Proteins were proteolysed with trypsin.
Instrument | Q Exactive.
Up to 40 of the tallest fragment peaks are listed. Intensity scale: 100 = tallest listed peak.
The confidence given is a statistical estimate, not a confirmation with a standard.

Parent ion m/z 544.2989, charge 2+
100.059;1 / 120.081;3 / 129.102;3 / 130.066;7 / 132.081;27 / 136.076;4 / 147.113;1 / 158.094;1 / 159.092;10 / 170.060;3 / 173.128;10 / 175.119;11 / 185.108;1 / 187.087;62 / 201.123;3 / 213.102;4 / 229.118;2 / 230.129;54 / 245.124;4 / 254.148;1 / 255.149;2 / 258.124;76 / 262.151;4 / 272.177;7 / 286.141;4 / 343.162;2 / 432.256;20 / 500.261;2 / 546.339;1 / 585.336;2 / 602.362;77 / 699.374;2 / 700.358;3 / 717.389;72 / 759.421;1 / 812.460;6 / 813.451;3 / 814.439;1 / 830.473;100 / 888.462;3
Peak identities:
830.47 → y(8)+
602.36 → y(6)+
258.12 → b(2)+
717.39 → y(7)+
230.13 → a(2)+
432.26 → y(4)+
175.12 → y(1)+
159.09 → Imm-W
173.13 → internal-LS-CO
812.46 → y(8)-H2O+
262.15 → y(2)+
286.14 → internal-LDG
245.12 → y(2)-NH3+
700.36 → y(7)-NH3+
201.12 → internal-LS
813.45 → y(8)-NH3+
229.12 → internal-LD
343.16 → internal-DGLG
500.26 → y(9)-NH3++
699.37 → y(7)-H2O+
585.34 → y(6)-NH3+
158.09 → y(1)-NH3+
Peptide: AWLDGLGLSR
Confidence: very strong
Calculated monoisotopic mass: 1086.5822 Da
Precursor mass error: +1.0 ppm
Share of listed intensity explained: 78%
Cleavages seen: 6 of 9
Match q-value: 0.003
Observed mass: 1086.583 Da
Residues whose order the peaks leave open: A1-W2, G5-L6, G7-L8